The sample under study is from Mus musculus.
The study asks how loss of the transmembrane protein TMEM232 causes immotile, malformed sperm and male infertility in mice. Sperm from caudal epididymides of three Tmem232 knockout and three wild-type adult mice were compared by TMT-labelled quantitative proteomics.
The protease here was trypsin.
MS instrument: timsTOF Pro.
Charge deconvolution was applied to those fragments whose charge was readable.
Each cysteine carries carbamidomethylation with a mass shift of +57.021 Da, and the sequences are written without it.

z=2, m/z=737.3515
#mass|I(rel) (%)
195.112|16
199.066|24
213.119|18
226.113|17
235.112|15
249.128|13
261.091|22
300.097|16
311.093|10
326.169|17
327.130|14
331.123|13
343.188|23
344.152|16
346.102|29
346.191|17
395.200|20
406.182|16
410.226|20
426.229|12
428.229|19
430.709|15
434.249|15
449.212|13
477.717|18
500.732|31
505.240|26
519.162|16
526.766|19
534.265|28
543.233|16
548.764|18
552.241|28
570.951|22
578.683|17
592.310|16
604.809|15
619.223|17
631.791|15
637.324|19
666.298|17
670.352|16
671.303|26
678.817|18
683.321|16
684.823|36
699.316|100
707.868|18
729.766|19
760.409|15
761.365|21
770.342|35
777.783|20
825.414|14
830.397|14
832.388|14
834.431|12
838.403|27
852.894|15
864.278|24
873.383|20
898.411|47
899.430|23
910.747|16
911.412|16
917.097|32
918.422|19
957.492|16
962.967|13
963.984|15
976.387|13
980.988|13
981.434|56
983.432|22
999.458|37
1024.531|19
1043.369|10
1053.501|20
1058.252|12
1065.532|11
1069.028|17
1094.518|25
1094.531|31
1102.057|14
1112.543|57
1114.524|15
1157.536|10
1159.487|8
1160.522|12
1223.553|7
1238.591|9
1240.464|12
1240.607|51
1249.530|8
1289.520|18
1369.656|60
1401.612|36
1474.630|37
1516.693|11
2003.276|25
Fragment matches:
* 1053.501 = y9
* 699.316 = b5
* 898.411 = b7 +AQ
* 999.458 = b8 +T
* 1112.543 = b9 +L
* 1240.607 = b10 +Q
* 344.152 = y3-H2O
* 1094.531 = b9-H2O
Likeliest peptide: KYEMFAQTLQQS (0.99)
Theoretical neutral mass: 1472.6970 Da | Precursor mass error: -5.8 ppm | Backbone bonds with an ion: 6 of 11 | Protein match: Transitional endoplasmic reticulum ATPase (Vcp, Q01853) | Protein positions: 754-765 | Organism: Mus musculus | Observed mass: 1472.688 Da | Termini: one end was not made by the enzyme